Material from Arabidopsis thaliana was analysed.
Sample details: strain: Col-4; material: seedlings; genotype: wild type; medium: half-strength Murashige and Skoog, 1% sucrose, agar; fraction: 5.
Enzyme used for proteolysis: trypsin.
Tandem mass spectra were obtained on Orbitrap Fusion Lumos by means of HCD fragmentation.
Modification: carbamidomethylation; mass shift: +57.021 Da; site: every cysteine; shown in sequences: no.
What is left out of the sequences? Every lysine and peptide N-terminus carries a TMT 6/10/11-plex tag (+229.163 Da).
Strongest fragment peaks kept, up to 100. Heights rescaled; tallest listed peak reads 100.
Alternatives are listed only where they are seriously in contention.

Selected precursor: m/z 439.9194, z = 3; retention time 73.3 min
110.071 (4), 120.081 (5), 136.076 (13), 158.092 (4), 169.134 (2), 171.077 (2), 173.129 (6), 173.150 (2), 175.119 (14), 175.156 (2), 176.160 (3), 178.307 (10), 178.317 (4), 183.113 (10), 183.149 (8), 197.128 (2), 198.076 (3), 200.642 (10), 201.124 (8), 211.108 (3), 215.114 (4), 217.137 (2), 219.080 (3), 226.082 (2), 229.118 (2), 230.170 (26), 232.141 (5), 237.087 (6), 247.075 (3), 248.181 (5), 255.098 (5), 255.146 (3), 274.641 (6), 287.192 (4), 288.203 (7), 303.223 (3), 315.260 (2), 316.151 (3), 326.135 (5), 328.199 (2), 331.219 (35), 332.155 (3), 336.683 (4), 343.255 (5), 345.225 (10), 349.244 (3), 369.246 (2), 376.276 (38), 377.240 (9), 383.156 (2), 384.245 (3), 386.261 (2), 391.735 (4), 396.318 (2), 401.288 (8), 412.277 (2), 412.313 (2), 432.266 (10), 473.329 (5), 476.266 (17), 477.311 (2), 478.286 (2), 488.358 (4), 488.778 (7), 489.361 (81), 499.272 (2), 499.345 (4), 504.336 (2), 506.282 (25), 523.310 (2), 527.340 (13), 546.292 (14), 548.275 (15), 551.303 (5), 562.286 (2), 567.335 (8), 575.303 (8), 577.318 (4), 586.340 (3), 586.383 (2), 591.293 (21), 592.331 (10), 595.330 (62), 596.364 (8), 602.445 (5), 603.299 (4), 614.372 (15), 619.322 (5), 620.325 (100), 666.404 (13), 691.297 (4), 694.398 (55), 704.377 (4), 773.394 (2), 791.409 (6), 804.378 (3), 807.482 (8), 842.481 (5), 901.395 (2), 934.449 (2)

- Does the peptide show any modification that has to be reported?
  Nope.

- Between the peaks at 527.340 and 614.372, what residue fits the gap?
  The separation is 87.032, consistent with serine (S) at residue mass 87.032.

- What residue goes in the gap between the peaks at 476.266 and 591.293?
  Here the gap is 115.027, a match for aspartate (D) with its residue mass of 115.027.

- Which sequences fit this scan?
  TPVSLDMLGR (99%)

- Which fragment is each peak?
  158.09: y1-NH3; 175.12: y1; 215.11: y2-NH3; 230.17: cleaved tag; 232.14: y2; 303.22: a1; 328.20: y3-NH3; 331.22: b1; 345.23: y3; 476.27: y4; 499.35: a3; 527.34: b3; 591.29: y5; 596.36: b4-H2O; 614.37: b4; 704.38: y6; 773.39: y7-H2O; 791.41: y7; 842.48: b6

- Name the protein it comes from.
  V-type proton ATPase subunit B2 (VHA-B2, Q9SZN1), residues 94 to 103; number of other genes with the same peptide: 7.